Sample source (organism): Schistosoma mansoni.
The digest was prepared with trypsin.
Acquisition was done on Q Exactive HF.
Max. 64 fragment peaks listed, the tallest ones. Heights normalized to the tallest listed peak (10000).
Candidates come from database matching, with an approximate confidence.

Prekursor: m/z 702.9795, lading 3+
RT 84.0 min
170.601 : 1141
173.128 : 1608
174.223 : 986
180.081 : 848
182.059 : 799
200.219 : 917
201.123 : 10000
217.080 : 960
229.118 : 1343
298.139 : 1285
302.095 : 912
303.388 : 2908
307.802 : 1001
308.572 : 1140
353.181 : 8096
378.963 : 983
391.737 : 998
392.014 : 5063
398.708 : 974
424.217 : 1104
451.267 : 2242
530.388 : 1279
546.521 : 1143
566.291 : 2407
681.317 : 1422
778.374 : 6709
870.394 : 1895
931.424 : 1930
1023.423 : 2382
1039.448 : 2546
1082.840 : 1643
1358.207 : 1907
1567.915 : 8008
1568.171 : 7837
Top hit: DLSITDEFFC[Carbamidomethyl]TPDDLYR
Confidence: 90%
PTMs: carbamidomethylation on C10
Monoisotopic mass: 2105.9252 Da
From protein: Aha1_N domain-containing protein (G4V7D8)
Protein positions: 213-229
Precursor neutral mass: 2105.917 Da
Residues whose order the peaks leave open: D1-L2, S3-F9, C10-T11, L15-R17
Fragment assignments: a2 = 201.123, y6 = 778.374, y8 = 1039.448, y4 = 566.291, y3 = 451.267, y5 = 681.317, b2 = 229.118, b3-18 = 298.139